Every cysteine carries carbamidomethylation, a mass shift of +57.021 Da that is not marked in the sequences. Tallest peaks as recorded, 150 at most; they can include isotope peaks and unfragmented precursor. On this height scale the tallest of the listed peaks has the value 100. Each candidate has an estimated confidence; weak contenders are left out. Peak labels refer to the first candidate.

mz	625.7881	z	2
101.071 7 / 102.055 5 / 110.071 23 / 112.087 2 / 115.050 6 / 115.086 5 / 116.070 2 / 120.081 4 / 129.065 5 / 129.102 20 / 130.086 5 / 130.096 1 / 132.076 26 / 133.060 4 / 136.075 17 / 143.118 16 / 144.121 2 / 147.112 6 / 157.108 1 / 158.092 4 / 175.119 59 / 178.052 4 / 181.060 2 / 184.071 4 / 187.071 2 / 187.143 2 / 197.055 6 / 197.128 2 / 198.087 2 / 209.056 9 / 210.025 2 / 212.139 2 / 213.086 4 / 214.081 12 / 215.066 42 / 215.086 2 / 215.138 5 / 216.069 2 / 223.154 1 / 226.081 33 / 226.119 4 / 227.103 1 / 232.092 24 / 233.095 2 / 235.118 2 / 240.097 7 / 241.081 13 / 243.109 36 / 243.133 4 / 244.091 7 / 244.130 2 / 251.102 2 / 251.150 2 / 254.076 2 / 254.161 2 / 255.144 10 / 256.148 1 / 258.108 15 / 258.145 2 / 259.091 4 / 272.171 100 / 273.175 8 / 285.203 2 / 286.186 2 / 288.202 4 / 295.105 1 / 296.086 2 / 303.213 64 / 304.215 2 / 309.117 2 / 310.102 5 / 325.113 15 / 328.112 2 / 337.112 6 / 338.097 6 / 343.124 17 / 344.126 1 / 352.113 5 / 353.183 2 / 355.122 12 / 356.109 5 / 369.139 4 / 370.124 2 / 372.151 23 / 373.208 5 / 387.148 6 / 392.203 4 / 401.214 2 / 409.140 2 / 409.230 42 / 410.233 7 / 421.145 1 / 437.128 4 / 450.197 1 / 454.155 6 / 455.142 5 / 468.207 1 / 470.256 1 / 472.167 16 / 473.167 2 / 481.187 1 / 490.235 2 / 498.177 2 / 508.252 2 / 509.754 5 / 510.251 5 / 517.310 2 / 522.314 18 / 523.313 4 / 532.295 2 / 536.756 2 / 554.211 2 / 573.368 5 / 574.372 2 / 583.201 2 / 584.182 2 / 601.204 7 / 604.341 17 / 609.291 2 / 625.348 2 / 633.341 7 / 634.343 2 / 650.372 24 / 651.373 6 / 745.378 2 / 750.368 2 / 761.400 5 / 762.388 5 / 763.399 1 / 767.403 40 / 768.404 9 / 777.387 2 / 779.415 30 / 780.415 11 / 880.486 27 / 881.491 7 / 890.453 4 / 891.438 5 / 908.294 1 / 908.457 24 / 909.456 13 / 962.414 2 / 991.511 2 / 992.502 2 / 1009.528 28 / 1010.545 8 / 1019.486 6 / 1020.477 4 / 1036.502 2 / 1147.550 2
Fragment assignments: y_1 175.119, y_2 272.171, y_3 409.230, y_4 522.314, y_5 650.372, y_6 779.415, y_7 908.457, b_2 215.066, b_3 343.124, b_4 472.167, b_5 601.204, y_1-H2O 157.108, y_1-NH3 158.092, y_2-H2O 254.161, y_2-NH3 255.144, y_3-NH3 392.203, y_5-NH3 633.341, y_6-H2O 761.400, y_6-NH3 762.388, y_7-H2O 890.453, y_7-NH3 891.438, y_8-NH3 1019.486, y_8-H2O 2+ 509.754, y_8-NH3 2+ 510.251, b_2-H2O 197.055, b_3-H2O 325.113, b_4-H2O 454.155, b_4-NH3 455.142, b_5-H2O 583.201, b_5-NH3 584.182, a_2 187.071, IH-CO internal 223.154, HP internal 235.118, QE-H2O internal 240.097, EE-H2O internal 241.081, DQ internal 244.091, IH internal 251.150, QE internal 258.108, EE internal 259.091, QEE-H2O internal 369.139, QEE internal 387.148, EQIH internal 508.252, Q immonium 101.071, E immonium 102.055, H immonium 110.071, R-NH3 immonium 112.087, b_2 isotope 216.069, y_2-NH3 isotope 256.148, y_2 isotope 273.175, b_3 isotope 344.126, y_3 isotope 410.233, b_4 isotope 473.167, y_4 isotope 523.313, y_5-NH3 isotope 634.343, y_5 isotope 651.373, y_6 isotope 780.415, y_7 isotope 909.456
Sequence: [Formyl]-ADQEEQIHPR
Reliability: 80%
Close rivals: none
Observed mass: 1249.562 Da

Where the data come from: enzyme=trypsin. Fragmentation: HCD; instrument: Q Exactive HF.